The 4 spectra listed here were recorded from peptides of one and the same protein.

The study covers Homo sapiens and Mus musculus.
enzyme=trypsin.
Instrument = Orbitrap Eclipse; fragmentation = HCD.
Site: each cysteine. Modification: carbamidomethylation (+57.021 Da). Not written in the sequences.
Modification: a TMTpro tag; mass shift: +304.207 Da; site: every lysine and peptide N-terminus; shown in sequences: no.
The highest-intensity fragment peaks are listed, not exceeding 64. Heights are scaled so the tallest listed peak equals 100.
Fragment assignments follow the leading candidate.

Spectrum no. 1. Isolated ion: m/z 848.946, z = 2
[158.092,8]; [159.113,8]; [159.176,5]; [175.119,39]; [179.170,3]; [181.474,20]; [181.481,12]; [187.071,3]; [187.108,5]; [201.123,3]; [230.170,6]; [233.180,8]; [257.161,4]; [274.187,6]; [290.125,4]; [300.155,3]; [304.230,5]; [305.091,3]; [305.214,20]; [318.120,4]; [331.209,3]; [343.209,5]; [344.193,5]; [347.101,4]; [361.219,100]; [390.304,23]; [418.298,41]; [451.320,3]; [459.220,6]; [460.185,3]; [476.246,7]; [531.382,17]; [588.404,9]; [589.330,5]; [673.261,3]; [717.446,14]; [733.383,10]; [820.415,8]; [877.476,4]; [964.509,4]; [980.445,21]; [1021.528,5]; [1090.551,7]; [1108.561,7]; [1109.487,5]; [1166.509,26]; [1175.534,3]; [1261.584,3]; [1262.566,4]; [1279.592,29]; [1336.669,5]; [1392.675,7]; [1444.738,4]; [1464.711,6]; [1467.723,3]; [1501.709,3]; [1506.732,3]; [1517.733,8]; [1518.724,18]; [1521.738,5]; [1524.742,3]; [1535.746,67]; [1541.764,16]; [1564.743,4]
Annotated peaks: 175.119 y1 +R; 274.187 y2 +V; 361.219 y3 +S; 476.246 y4 +D; 589.330 y5 +I; 733.383 y7 +GS; 820.415 y8 +S; 980.445 y9 +C; 1109.487 y10 +E; 1166.509 y11 +G; 1279.592 y12 +L; 418.298 b1 +L; 531.382 b2 +L; 588.404 b3 +G; 717.446 b4 +E; 877.476 b5 +C; 964.509 b6 +S; 1021.528 b7 +G; 1108.561 b8 +S; 1336.669 b10 +ID; 158.092 y1-NH3; 257.161 y2-NH3; 343.209 y3-H2O; 344.193 y3-NH3; 459.220 y4-NH3; 1261.584 y12-H2O; 1262.566 y12-NH3; 1090.551 b8-H2O; 390.304 a1; 159.113 int SV-CO; 187.071 int GE; 187.108 int SV; 201.123 int SI; 300.155 int LGE; 305.091 int CSG; 347.101 int GEC; 460.185 int LGEC; 305.214 cleaved tag
ID: LLGECSGSIDSVR
Assignment confidence: 99%

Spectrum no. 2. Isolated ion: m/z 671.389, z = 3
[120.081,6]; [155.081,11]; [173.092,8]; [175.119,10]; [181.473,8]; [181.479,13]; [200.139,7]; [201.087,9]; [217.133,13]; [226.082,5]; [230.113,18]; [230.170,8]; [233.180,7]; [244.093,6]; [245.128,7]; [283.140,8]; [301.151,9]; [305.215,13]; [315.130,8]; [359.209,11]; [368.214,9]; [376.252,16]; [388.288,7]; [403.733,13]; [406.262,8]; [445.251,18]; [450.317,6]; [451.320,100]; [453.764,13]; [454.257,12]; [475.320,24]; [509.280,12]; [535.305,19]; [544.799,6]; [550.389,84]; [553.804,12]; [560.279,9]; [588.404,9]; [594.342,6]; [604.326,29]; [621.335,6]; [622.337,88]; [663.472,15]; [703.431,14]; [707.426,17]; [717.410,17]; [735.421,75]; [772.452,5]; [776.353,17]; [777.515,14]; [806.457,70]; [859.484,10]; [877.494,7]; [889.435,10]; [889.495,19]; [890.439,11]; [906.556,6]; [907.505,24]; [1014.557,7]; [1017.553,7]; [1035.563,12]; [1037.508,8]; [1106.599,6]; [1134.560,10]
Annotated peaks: 451.320 y1 +K; 550.389 y2 +V; 663.472 y3 +L; 777.515 y4 +N; 906.556 y5 +E; 406.262 b1 +T; 535.305 b2 +E; 622.337 b3 +S; 735.421 b4 +I; 806.457 b5 +A; 907.505 b6 +T; 1035.563 b7 +Q; 1106.599 b8 +A; 604.326 b3-H2O; 717.410 b4-H2O; 889.495 b6-H2O; 1017.553 b7-H2O; 594.342 a3; 707.426 a4; 155.081 int AT-H2O; 173.092 int AT; 201.087 int AE; 226.082 int EN-H2O; 230.113 int TQ; 244.093 int EN; 283.140 int ATQ-H2O; 301.151 int ATQ; 315.130 int AEN; 305.215 cleaved tag
ID: TESIATQAENLVK
Assignment confidence: 99%

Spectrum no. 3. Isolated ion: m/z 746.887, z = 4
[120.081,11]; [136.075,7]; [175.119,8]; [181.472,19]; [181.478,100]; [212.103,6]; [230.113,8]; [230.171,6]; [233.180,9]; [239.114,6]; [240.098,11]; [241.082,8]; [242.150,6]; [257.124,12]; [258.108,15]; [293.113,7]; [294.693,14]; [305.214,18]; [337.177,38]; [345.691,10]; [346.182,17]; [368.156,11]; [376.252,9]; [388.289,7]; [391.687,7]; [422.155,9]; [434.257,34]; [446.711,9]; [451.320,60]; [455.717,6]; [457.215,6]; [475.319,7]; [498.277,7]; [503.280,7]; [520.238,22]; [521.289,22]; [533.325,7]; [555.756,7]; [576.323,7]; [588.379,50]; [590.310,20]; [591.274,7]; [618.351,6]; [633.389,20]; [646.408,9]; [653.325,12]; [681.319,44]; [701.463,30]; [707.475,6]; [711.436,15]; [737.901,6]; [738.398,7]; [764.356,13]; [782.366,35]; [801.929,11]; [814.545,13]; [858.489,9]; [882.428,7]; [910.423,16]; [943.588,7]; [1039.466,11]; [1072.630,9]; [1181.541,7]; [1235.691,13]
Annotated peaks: 451.320 y1 +K; 588.379 y2 +H; 294.693 y2 2+; 701.463 y3 +L; 814.545 y4 +I; 943.588 y5 +E; 1072.630 y6 +E; 1235.691 y7 +Y; 618.351 y7 2+; 434.257 b1 +E; 521.289 b2 +S; 681.319 b3 +C; 782.366 b4 +T; 910.423 b5 +Q; 1039.466 b6 +E; 1181.541 b8 +AA; 737.901 y9-NH3 2+; 801.929 y10-NH3 2+; 503.280 b2-H2O; 764.356 b4-H2O; 653.325 a3; 882.428 a5; 212.103 int TQ-H2O; 230.113 int TQ; 240.098 int QE-H2O; 242.150 int LQ; 257.124 int QQ; 258.108 int QE; 293.113 int YE; 422.155 int YEE; 136.075 immonium Y; 305.214 cleaved tag; 738.398 y9-NH3 2+ isotope
ID: ESCTQEAAALQQQYEEILHK
Assignment confidence: 99%

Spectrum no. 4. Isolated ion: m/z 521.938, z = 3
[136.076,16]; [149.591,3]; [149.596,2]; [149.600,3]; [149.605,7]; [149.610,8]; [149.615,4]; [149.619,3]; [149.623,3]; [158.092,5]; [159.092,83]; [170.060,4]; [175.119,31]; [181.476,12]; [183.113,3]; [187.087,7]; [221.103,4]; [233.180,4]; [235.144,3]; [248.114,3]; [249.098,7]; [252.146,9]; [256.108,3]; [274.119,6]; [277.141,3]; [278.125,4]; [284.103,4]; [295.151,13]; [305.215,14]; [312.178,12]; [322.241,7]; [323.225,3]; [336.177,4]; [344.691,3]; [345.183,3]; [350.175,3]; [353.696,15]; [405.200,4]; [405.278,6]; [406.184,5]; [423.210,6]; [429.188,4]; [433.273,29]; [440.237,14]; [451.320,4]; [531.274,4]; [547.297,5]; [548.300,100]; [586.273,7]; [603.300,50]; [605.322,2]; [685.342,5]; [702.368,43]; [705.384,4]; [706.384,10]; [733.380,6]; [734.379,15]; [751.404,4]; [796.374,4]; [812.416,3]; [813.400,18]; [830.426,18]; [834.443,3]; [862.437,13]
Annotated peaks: 175.119 y1 +R; 312.178 y2 +H; 440.237 y3 +Q; 603.300 y4 +Y; 702.368 y5 +V; 830.426 y6 +Q; 433.273 b1 +Q; 548.300 b2 +D; 734.379 b3 +W; 862.437 b4 +Q; 158.092 y1-NH3; 295.151 y2-NH3; 423.210 y3-NH3; 586.273 y4-NH3; 685.342 y5-NH3; 813.400 y6-NH3; 531.274 b2-NH3; 405.278 a1; 706.384 a3; 834.443 a4; 429.188 int YQH; 136.076 immonium Y; 159.092 immonium W; 305.215 cleaved tag
ID: QDWQVYQHR
Assignment confidence: 99%

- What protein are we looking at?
  Nesprin-1 (Syne1, Q6ZWR6, Mus musculus).